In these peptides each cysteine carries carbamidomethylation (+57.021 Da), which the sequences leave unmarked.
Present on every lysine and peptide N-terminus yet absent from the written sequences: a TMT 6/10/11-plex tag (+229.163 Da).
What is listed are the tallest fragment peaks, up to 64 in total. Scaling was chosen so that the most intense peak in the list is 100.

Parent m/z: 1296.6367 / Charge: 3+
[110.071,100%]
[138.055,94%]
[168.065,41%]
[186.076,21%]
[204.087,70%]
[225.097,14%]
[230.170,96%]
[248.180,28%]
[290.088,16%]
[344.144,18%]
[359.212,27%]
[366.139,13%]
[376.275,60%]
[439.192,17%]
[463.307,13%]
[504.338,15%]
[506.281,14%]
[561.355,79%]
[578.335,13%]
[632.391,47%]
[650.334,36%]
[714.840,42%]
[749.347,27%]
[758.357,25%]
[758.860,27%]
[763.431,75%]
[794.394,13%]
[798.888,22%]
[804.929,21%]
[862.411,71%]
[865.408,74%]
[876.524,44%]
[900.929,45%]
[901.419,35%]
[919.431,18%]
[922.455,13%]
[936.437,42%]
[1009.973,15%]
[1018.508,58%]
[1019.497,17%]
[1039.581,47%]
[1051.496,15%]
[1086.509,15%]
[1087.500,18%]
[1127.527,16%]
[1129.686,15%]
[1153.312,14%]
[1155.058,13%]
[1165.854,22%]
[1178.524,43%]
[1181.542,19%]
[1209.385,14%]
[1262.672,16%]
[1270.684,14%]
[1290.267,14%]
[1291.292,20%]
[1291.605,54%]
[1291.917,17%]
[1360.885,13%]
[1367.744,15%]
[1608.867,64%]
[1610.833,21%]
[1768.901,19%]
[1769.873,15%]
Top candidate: EFGSPDGVCLHSVDAAFTCPGSSQLYIMAGQK
P(correct): 0.99
Other candidates: n/a
Mods: only the fixed ones
Chemical formula: C164[13C]8H265N41[15N]2O53S3
Calculated mass: 3886.8734 Da
Matched intensity: 68%
Protein match: Hemopexin (HPX, Q3SZV7)
Residues: 341-372
Peak labels:
[110.071,100%] "imm(H)"
[138.055,94%] "?"
[168.065,41%] "?"
[186.076,21%] "?"
[204.087,70%] "?"
[225.097,14%] "internal HS"
[230.170,96%] "whole tag"
[248.180,28%] "?"
[290.088,16%] "?"
[344.144,18%] "?"
[359.212,27%] "b1"
[366.139,13%] "?"
[376.275,60%] "y1"
[439.192,17%] "internal HSVD"
[463.307,13%] "?"
[504.338,15%] "y2"
[506.281,14%] "b2"
[561.355,79%] "y3"
[578.335,13%] "?"
[632.391,47%] "y4"
[650.334,36%] "b4"
[714.840,42%] "b11²⁺"
[749.347,27%] "b12-H2O²⁺"
[758.357,25%] "b12²⁺"
[758.860,27%] "b12²⁺ M+1"
[763.431,75%] "y5"
[794.394,13%] "?"
[798.888,22%] "b13-H2O²⁺"
[804.929,21%] "y13²⁺"
[862.411,71%] "b6"
[865.408,74%] "b14²⁺"
[876.524,44%] "y6"
[900.929,45%] "b15²⁺"
[901.419,35%] "b7-H2O"
[919.431,18%] "b7"
[922.455,13%] "?"
[936.437,42%] "b16²⁺"
[1009.973,15%] "b17²⁺"
[1018.508,58%] "b8"
[1019.497,17%] "?"
[1039.581,47%] "y7"
[1051.496,15%] "b18-H2O²⁺"
[1086.509,15%] "?"
[1087.500,18%] "?"
[1127.527,16%] "?"
[1129.686,15%] "?"
[1153.312,14%] "?"
[1155.058,13%] "?"
[1165.854,22%] "?"
[1178.524,43%] "b9"
[1181.542,19%] "?"
[1209.385,14%] "?"
[1262.672,16%] "?"
[1270.684,14%] "?"
[1290.267,14%] "?"
[1291.292,20%] "?"
[1291.605,54%] "b10"
[1291.917,17%] "?"
[1360.885,13%] "?"
[1367.744,15%] "y10"
[1608.867,64%] "y13"
[1610.833,21%] "?"
[1768.901,19%] "y14"
[1769.873,15%] "?"

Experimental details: The sample is from Bos taurus. The digestion used trypsin. Spectra were acquired on Q Exactive.